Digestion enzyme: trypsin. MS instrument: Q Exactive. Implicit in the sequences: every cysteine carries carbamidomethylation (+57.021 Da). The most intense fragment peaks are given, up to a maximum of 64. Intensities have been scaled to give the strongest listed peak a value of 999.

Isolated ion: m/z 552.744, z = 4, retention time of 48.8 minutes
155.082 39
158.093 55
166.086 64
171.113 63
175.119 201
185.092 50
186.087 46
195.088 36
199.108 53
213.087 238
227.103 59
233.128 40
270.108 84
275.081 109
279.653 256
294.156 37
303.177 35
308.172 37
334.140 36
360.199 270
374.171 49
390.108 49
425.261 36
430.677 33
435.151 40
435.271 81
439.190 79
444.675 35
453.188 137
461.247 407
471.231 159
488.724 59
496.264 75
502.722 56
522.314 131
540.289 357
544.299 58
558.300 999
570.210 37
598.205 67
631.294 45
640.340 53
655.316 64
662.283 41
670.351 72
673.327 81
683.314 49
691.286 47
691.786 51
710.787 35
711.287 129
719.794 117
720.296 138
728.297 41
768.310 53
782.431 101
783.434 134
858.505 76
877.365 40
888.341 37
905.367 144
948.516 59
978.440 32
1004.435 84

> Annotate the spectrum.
{"y1": 175.12, "y2": 303.18, "y3": 360.20, "y4": 461.25, "y5": 558.30, "y5²⁺": 279.65, "y6": 673.33, "b2": 275.08, "b3": 390.11, "b5": 598.21, "b6": 711.29, "b7": 768.31, "b8": 905.37, "b8²⁺": 453.19, "b9": 1004.44, "b9²⁺": 502.72, "b12²⁺": 691.29, "b13²⁺": 719.79, "y1-NH3": 158.09, "y5-H2O": 540.29, "y6-H2O": 655.32, "b8-NH3": 888.34, "b8-NH3²⁺": 444.68, "b13-H2O²⁺": 710.79, "a5": 570.21, "internal GP": 155.08, "internal LG": 171.11, "internal PD-CO": 185.09, "internal GQ": 186.09, "internal GH": 195.09, "internal PT": 199.11, "internal PD": 213.09, "internal DGP": 270.11, "internal GHV": 294.16, "internal HLG": 308.17, "internal FDDG": 435.15, "b12²⁺+i": 691.79, "b13²⁺+i": 720.30}

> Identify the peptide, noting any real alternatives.
1. NCDAHLGHVFDDGPDPTGQR [confident, 99%]